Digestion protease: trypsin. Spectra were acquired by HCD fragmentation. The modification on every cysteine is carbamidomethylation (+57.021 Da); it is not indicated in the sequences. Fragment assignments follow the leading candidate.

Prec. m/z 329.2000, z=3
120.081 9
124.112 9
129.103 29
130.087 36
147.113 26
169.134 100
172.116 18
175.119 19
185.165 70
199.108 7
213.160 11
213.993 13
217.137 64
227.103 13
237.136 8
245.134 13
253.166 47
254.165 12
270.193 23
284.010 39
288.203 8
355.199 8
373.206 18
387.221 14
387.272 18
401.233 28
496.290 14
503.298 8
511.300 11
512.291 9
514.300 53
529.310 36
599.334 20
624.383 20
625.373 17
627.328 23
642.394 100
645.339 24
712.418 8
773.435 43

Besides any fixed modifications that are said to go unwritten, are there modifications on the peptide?
No, nothing to report.

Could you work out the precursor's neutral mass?
Result 984.578 Da; calc: (m/z − 1.00728) × 3.

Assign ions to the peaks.
642.39	y5
185.17	a2
217.14	internal-LM-28
773.44	y6
130.09	y1-17
529.31	y4
129.10	y1-18
401.23	internal-MLR
147.11	y1
270.19	internal-LR
624.38	y5-18
373.21	y3
625.37	y5-17
496.29	internal-LRPE
387.22	y6^2
245.13	internal-LM
227.10	internal-PE
213.16	b2
511.30	y4-18
355.20	y3-18
199.11	internal-PE-28

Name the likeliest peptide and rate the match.
* VLMLRPEK - 99%

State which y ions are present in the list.
y1, y3, y4, y5 and y6.